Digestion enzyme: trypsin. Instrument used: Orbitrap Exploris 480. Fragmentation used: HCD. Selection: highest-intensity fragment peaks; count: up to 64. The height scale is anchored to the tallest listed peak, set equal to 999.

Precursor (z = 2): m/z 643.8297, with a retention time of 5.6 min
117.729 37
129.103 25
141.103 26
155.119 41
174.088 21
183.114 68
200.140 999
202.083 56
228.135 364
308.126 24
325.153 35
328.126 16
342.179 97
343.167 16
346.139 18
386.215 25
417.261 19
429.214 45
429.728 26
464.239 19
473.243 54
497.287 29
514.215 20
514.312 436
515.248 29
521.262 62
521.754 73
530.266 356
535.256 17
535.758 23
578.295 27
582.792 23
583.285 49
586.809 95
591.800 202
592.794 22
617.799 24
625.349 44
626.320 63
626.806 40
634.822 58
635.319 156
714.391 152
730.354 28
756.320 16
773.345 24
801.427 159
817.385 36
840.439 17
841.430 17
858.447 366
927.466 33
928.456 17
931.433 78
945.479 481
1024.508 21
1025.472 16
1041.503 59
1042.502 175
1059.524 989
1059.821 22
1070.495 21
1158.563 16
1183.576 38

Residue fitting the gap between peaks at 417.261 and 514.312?
The gap equals 97.051 and corresponds to proline (P), which has a residue mass of 97.053.

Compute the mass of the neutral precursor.
Subtract 1.00728 from the m/z and multiply the result by 2: 1285.645 Da.

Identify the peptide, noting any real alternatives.
NINSGSAEPNRK
Confidence: 0.99

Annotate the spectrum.
200.140 -> a2, 1059.524 -> y10, 945.479 -> y9, 514.312 -> y4, 858.447 -> y8, 228.135 -> b2, 530.266 -> y10 2+, 1042.502 -> y10-NH3, 801.427 -> y7, 635.319 -> prec-NH3 2+, 714.391 -> y6, 342.179 -> b3, 586.809 -> y11 2+, 521.754 -> y10-NH3 2+, 521.262 -> y10-H2O 2+, 634.822 -> prec-H2O 2+, 202.083 -> int. NS, 473.243 -> y9 2+, 429.214 -> b4, 625.349 -> y5-H2O, 325.153 -> b3-NH3, 927.466 -> y9-H2O, 497.287 -> y4-NH3, 578.295 -> y11-NH3 2+, 429.728 -> y8 2+, 129.103 -> y1-H2O, 773.345 -> b8, 174.088 -> int. NS-CO, 464.239 -> y9-H2O 2+, 417.261 -> y3, 346.139 -> int. NSGS, 840.439 -> y8-H2O, 928.456 -> y9-NH3, 756.320 -> b8-NH3

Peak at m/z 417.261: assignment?
mz=417.261; ion=y3; description=the last 3 residues (NRK), charge 1+

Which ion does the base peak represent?
The ion a2 accounts for m/z 200.140: the first 2 residues (NI), charge 1+, minus CO.

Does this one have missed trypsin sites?
1 skipped, after R11.